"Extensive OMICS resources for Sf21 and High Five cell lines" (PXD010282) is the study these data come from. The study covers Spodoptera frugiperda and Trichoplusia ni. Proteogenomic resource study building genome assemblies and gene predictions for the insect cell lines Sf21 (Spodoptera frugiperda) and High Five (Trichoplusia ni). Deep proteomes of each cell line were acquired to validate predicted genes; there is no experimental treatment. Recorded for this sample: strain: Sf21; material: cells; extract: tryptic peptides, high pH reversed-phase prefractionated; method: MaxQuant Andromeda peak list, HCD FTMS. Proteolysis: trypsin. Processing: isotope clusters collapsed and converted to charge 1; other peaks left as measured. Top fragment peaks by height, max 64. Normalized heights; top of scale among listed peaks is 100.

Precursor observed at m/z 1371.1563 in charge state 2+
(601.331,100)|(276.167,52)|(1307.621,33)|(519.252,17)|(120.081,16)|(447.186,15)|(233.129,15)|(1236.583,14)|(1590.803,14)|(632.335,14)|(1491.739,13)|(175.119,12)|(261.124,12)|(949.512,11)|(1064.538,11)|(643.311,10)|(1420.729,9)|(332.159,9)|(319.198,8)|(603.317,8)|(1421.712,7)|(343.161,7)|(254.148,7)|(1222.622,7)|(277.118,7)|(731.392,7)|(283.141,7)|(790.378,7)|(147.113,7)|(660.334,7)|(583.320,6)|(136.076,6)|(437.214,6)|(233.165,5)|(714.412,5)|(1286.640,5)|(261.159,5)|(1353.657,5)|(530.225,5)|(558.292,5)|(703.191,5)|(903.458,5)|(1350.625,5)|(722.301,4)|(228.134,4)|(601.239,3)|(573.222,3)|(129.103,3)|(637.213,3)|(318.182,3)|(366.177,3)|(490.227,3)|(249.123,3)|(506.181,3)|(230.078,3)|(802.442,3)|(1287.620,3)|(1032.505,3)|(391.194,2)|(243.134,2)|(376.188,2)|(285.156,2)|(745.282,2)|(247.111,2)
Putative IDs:
#1 FEPYADNGGSIVAIAGDDFAVIGADTR (99%)
Calculated mass: 2740.2980 Da; Precursor mass error: +0.0 ppm; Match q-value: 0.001; Protein: Proteasome subunit beta type-1 (LOC118265820, A0A2H1W3L5); Residues: 21-47; Precursor neutral mass: 2740.298 Da; Residues the ladder does not order: F1-E2, P3-I11, A13-I14, G16-D17, A20-V21, G23-A24
Explained peaks: 175.12 y1, 276.17 y2, 391.19 y3, 519.25 y5, 632.34 y6, 802.44 y8, 949.51 y9, 1064.54 y10, 1236.58 y12, 1307.62 y13, 1491.74 y15, 1590.80 y16, 277.12 b2, 249.12 a2, 230.08 int. DN, 233.13 int. PY-CO, 261.12 int. PY, 318.18 int. FAV, 332.16 int. PYA, 447.19 int. PYAD, 120.08 imm(F), 136.08 imm(Y)